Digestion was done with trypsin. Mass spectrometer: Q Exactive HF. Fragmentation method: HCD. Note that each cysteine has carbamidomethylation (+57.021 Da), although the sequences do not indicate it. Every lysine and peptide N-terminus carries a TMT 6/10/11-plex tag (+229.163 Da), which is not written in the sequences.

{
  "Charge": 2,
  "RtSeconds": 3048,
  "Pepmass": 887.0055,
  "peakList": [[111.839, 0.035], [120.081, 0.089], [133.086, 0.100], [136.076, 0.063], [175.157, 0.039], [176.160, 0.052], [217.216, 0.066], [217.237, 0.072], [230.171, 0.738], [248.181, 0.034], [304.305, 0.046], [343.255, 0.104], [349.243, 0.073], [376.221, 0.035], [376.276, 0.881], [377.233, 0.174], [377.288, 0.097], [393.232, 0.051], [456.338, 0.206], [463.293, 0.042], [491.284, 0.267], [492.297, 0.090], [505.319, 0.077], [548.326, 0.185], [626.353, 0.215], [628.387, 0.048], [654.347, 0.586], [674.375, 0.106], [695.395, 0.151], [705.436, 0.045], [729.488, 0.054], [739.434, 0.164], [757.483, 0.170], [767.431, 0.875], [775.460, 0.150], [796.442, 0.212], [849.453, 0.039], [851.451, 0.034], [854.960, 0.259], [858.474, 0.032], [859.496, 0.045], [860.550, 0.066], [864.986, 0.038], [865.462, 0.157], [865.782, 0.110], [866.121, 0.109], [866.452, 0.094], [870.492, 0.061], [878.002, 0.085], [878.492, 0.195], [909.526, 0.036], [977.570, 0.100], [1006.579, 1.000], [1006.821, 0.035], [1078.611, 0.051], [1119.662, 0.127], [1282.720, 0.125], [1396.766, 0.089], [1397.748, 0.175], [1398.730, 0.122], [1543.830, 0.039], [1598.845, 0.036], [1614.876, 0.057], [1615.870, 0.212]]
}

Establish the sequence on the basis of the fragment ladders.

For the precursor at m/z 887.0055 in charge state 2+, the neutral mass is 1771.996 Da.

From a start of water plus a proton (19.018), the y ions read from the C-terminal end:
y1 376.276: +357.258 = K(+229.16)
y3 548.326: +172.050 = maybe D + G; order not shown
y4 695.395: +147.069 = F
y5 796.442: +101.047 = T
y6 909.526: +113.084 = L/I
y7 1006.579: +97.053 = P
y8 1119.662: +113.083 = L/I
y10 1396.766: +277.104 = maybe N + Y; order not shown
Gap between the last y ion and the whole peptide (MH+): 376.24 = F with the terminal +229.16

b fragments, read from the N-terminus, starting with one proton (1.007):
b2 491.284: +490.277 = maybe F + N, after taking off the terminal +229.16; order not shown
b3 654.347: +163.063 = Y
b4 767.431: +113.084 = L/I
b6 977.570: +210.139 = maybe L/I + P; order not shown
b7 1078.611: +101.041 = T

Joining the ladders at b 491.284 and y 1396.766: 114.04 = N

What the steps support is FNYLPLTF(172.050 Da)K; they leave the rest open. Any L could be I.

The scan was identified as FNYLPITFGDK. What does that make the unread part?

The gap of 172.050 is GD, calculated 172.048.
The peptide's calculated mass is 1771.991 Da.

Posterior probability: 99%
Ions assigned: immonium F at 120.081; immonium Y at 136.076; whole tag at 230.171; a1 at 349.243; y1 at 376.276; a2 at 463.293; b2 at 491.284; y3 at 548.326; a3 at 626.353; b3 at 654.347; y4 at 695.395; a4 at 739.434; b4 at 767.431; y5 at 796.442; precursor-H2O^2+ at 878.002; precursor-NH3^2+ at 878.492; y6 at 909.526; b6 at 977.570; y7 at 1006.579; b7 at 1078.611; y8 at 1119.662; y10 at 1396.766